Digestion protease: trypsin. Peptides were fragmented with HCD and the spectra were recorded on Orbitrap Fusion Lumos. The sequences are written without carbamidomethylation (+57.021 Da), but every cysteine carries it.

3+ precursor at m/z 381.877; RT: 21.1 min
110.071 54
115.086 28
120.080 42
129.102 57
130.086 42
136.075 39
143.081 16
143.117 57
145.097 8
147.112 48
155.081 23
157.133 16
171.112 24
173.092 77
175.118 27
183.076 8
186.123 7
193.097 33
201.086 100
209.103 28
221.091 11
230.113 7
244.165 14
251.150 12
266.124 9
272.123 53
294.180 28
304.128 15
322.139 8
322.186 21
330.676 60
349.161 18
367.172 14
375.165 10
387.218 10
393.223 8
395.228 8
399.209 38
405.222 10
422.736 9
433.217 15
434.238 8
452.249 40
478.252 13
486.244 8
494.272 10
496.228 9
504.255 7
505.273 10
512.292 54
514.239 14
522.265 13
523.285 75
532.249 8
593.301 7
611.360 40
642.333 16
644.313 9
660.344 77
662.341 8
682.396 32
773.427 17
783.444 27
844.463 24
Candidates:
1. VAEAIHAGTFK [99%]
Formula: C52H82N14O15 | Cleavages seen: 9 of 10 | Observed mass: 1142.609 Da | Residues the ladder does not order: V1-A2
Labelled peaks:
int(AE): 201.086
y6: 660.344
int(AE-CO): 173.092
y5: 523.285
y6++: 330.676
y1-H2O: 129.102
a2: 143.117
imm H: 110.071
int(AEA): 272.123
y1: 147.112
imm F: 120.080
y1-NH3: 130.086
y4: 452.249
y2: 294.180
int(HA): 209.103
b2: 171.112
y8: 844.463
int(AIH): 322.186
y7: 773.427
y6-H2O: 642.333
int(HAGT): 367.172
y9-H2O++: 478.252
int(IH): 251.150
y7++: 387.218
y5-H2O: 505.273
y8++: 422.736
int(HAG): 266.124
y4-H2O: 434.238
y3: 395.228
int(AIHA): 393.223
int(AE-H2O): 183.076
int(AGT): 230.113